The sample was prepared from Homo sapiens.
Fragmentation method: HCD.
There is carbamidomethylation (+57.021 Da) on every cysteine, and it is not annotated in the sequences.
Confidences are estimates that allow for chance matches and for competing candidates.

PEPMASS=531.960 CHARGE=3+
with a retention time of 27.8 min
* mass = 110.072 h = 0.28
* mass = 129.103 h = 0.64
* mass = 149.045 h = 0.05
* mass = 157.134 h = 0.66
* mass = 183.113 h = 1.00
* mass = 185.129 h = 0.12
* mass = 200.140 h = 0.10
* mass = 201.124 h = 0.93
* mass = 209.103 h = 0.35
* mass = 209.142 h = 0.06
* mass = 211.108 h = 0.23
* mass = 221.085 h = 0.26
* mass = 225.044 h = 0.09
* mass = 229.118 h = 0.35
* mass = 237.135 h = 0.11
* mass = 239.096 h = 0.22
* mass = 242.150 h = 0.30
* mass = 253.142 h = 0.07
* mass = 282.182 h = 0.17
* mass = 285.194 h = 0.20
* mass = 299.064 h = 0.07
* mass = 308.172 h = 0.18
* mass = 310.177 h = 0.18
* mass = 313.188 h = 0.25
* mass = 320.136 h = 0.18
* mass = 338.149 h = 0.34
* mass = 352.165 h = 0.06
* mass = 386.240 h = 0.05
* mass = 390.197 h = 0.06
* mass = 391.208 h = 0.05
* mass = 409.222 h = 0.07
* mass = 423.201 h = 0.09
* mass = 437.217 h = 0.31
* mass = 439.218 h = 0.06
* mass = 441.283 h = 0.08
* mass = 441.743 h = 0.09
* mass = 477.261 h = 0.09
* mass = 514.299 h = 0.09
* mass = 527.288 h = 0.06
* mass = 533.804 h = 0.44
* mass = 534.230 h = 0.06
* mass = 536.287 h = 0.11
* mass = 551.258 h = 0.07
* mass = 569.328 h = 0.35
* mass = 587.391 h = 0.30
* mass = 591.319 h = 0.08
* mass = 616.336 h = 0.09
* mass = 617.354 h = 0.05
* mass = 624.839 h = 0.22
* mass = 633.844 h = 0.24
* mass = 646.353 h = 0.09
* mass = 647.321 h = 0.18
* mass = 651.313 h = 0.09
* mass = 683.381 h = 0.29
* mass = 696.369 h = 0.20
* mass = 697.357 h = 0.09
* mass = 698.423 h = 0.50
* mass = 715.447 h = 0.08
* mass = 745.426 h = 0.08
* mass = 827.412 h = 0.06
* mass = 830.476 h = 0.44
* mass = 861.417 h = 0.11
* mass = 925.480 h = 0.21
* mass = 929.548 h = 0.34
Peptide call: EVVEAHVDQKNKVV (99%)
Mods: none | Molecular formula: C69H116N20O23 | Taxon: Homo sapiens | Precursor neutral mass: 1592.858 Da | Order not fixed by the main ion series: E1-V2, K10-V14
Identified fragments:
587.391 y5
715.447 y6
830.476 y7
929.548 y8
533.804 y9++
569.328 y10++
633.844 y11++
683.381 y12++
229.118 b2
441.283 y4-H2O
698.423 y6-NH3
624.839 y11-H2O++
211.108 b2-H2O
310.177 b3-H2O
439.218 b4-H2O
647.321 b6-H2O
861.417 b8-H2O
201.124 a2
209.103 internal AH
209.142 internal HV-CO
237.135 internal HV
308.172 internal AHV
320.136 internal EAH-H2O
338.149 internal EAH
352.165 internal HVD
423.201 internal AHVD
437.217 internal VEAH
110.072 imm. H